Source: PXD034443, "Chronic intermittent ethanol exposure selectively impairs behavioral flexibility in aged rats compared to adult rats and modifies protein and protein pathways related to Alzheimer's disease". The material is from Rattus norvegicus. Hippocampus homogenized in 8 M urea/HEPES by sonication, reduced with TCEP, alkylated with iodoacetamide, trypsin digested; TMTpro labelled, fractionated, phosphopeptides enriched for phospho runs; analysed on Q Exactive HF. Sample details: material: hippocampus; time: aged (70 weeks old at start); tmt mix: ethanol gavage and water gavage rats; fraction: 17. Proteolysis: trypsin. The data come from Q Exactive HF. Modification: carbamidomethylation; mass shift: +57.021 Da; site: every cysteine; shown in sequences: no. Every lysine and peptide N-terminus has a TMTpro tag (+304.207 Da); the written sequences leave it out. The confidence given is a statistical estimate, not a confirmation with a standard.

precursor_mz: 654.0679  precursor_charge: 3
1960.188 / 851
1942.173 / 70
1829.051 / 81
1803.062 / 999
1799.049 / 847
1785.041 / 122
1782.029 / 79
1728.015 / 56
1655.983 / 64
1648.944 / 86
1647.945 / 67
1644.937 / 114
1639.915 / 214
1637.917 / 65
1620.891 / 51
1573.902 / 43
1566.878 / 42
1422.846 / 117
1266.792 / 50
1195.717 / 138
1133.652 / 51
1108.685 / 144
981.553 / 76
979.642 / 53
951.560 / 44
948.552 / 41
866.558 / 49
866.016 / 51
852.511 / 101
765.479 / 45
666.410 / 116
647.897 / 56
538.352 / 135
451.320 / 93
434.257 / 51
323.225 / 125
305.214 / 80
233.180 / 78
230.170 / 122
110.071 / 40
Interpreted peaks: precursor 1960.19; b(4) 1108.69; b(5) 1195.72; y(2) 538.35; b(7) 1422.85; y(3) 666.41; y(5) 852.51; y(1) 451.32; intact tag 305.21; y(6) 981.55; b(6)++ 647.90; b(3) 979.64; b(1) 434.26; b(2) 866.56; y(4) 765.48
Peptide: EKIESVQSK [0.99]
Modifications: only the fixed ones; Elemental formula: C68[13C]21H153N15[15N]6O26